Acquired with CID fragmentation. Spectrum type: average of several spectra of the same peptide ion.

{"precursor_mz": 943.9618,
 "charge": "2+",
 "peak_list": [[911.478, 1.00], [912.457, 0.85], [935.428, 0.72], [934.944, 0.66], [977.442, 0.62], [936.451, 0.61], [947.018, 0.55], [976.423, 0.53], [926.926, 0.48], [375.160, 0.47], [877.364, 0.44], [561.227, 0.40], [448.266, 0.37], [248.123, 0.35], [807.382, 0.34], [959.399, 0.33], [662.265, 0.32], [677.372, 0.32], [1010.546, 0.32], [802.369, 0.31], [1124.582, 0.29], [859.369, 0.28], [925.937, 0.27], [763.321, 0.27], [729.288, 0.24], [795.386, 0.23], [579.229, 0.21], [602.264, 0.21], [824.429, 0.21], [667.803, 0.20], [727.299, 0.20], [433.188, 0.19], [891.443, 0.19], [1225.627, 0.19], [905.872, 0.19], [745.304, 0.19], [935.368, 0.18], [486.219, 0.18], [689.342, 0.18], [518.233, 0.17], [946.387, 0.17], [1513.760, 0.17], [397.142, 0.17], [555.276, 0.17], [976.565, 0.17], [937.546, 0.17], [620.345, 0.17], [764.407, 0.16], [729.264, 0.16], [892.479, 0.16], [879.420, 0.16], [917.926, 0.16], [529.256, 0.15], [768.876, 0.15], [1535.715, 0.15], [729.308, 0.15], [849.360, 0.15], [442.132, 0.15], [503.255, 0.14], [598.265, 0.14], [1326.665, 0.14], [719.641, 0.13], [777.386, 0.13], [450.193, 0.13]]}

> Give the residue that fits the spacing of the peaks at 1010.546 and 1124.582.
They sit 114.036 apart, and that matches asparagine (N) (residue mass 114.043).

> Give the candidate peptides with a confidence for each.
1) C[+57.0215]ITGETTNVSFGTAISTK [99%]

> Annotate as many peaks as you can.
375.160 -> b3, 448.266 -> y4, 561.227 -> b5, 620.345 -> y6, 662.265 -> b6, 677.372 -> y7, 745.304 -> b7-H2O, 763.321 -> b7, 807.382 -> y16^2, 824.429 -> y8, 849.360 -> a8, 859.369 -> b8-H2O, 877.364 -> b8, 911.478 -> y9, 934.944 -> p-H2O^2, 935.428 -> p-NH3^2, 959.399 -> b9-NH3, 976.423 -> b9, 977.442 -> b9 13C, 1010.546 -> y10, 1124.582 -> y11, 1225.627 -> y12, 1326.665 -> y13, 1535.715 -> b15-NH3

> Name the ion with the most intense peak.
m/z 911.478 = y9; the last 9 residues (SFGTAISTK), charge 1+.

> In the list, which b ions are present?
b3, b5, b6, b7, b8 and b9.

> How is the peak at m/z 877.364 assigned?
Assignment for m/z 877.364: b8, i.e. the first 8 residues (CITGETTN), charge 1+.